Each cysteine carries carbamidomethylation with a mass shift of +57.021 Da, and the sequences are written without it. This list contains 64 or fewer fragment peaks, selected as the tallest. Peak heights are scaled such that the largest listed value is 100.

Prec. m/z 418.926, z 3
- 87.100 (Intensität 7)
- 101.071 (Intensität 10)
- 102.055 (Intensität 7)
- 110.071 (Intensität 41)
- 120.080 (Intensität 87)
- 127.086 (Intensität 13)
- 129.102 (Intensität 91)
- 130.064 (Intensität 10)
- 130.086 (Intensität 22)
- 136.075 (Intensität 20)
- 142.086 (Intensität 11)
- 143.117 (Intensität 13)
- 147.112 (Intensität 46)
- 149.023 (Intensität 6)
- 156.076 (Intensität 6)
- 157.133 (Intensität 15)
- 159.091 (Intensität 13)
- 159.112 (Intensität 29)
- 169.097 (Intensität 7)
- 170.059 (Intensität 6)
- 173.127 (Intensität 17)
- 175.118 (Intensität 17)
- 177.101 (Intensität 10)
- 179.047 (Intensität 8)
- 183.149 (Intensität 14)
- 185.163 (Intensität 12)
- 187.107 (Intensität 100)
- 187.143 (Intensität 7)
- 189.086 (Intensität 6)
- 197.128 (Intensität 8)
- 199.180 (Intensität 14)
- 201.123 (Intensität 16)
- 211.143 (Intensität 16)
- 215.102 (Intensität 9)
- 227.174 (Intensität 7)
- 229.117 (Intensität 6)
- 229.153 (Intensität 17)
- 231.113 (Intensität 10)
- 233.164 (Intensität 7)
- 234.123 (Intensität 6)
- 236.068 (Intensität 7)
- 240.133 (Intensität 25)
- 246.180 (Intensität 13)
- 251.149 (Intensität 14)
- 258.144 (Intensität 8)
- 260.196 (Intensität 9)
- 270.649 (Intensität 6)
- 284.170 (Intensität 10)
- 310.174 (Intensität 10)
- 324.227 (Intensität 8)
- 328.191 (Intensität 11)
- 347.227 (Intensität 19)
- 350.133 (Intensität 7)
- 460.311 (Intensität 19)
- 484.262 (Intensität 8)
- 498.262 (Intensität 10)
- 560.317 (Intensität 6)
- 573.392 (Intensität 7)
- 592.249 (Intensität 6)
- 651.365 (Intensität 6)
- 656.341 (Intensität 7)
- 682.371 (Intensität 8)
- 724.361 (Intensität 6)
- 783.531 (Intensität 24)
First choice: DVEKPLILTVK
Posterior probability: 0.99
Modified residues: none
Elemental formula: C58H103N13O17
Calculated mass: 1253.7595 Da
Bonds covered: 7 of 10
Protein match: Desmoglein-3 (DSG3, P32926)
Location: 136-146
Cleavage: one end was not made by the enzyme
Order taken from the database: D1-V2, E3-K4, P5-L6
Interpreted peaks:
147.112 → y1+
246.180 → y2+
347.227 → y3+
460.311 → y4+
573.392 → y5+
783.531 → y7+
215.102 → b2+
682.371 → b6+
129.102 → y1-H2O+
130.086 → y1-NH3+
229.153 → y2-NH3+
187.107 → a2+
324.227 → internal PLI
102.055 → immonium E

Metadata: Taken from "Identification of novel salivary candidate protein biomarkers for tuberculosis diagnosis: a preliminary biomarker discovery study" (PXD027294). The sample was obtained from Homo sapiens. Experimental condition: material: saliva. Digest: trypsin. MS instrument: Q Exactive | fragmentation: HCD.